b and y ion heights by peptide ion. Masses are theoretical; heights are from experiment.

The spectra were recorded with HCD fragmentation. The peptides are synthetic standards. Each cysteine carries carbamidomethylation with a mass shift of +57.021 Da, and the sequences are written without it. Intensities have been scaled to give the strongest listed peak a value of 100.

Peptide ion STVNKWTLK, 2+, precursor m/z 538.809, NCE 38
#1 [147.113,100] y1+
#2 [189.087,78] b2+
#3 [260.197,42] y2+
#4 [338.213,3] y5++
#5 [361.245,52] y3+
#6 [395.235,15] y6++
#7 [402.198,8] b4+
#8 [409.214,2] b7++
#9 [444.769,15] y7++
#10 [547.324,73] y4+
#11 [675.419,35] y5+
#12 [716.373,14] b6+
#13 [789.462,81] y6+
#14 [817.420,12] b7+
#15 [888.530,43] y7+
#16 [989.578,3] y8+

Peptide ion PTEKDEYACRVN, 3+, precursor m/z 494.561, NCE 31
#1 [133.061,15] y1+
#2 [199.108,14] b2+
#3 [310.153,10] y5++
#4 [388.230,16] y3+
#5 [548.261,68] y4+
#6 [577.767,31] y9++
#7 [619.298,100] y5+
#8 [625.777,19] b10++
#9 [675.311,19] b11++
#10 [692.812,78] y11++
#11 [700.315,21] b6+
#12 [782.361,35] y6+
#13 [911.404,11] y7+
#14 [1026.431,22] y8+

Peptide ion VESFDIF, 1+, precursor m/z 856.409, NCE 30
#1 [166.086,6] y1+
#2 [229.118,100] b2+
#3 [279.170,13] y2+
#4 [316.150,36] b3+
#5 [463.219,19] b4+
#6 [578.246,54] b5+
#7 [691.330,10] b6+

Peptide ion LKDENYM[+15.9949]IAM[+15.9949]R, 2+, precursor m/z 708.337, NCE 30
#1 [175.119,31] y1+
#2 [242.186,46] b2+
#3 [322.154,8] y2+
#4 [357.213,31] b3+
#5 [393.191,35] y3+
#6 [486.256,8] b4+
#7 [506.276,12] y4+
#8 [600.299,8] b5+
#9 [651.794,54] y10++
#10 [653.311,23] y5+
#11 [763.362,8] b6+
#12 [816.374,12] y6+
#13 [930.417,23] y7+
#14 [1059.460,19] y8+
#15 [1174.487,100] y9+